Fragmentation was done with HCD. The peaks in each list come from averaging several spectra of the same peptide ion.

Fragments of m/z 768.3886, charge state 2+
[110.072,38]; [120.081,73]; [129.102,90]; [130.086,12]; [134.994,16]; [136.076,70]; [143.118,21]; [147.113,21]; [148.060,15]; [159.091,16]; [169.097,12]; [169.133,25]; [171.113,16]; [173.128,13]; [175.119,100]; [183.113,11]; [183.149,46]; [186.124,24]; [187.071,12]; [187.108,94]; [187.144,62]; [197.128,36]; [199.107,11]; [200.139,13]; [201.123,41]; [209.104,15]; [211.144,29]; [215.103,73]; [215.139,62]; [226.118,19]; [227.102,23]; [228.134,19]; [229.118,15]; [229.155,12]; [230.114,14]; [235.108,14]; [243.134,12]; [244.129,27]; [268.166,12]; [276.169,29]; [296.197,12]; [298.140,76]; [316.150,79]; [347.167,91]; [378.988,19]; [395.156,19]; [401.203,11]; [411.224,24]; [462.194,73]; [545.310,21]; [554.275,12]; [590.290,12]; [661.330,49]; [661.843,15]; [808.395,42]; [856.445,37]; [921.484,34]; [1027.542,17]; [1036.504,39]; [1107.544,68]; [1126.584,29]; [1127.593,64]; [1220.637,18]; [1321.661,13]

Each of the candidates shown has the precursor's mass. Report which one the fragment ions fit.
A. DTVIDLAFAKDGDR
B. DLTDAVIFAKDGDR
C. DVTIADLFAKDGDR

DVTIADLFAKDGDR, labeled C. b and y ion matches: 10 for A, 8 for B and 13 for C.

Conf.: very strong
Peak labels:
175.119: y1
347.167: y3
462.194: y4
590.290: y5
661.330: y6
808.395: y7
921.484: y8
1036.504: y9
1107.544: y10
554.275: y10²⁺
1220.637: y11
215.103: b2
316.150: b3
298.140: b3-H2O
411.224: b4-H2O
187.108: a2
173.128: internal-VT-CO
183.113: internal-VT-H2O
187.071: internal-AD
187.144: internal-TI-CO
197.128: internal-TI-H2O
200.139: internal-AK
201.123: internal-VT
215.139: internal-TI
229.118: internal-DL
244.129: internal-KD
401.203: internal-TIAD
120.081: F immonium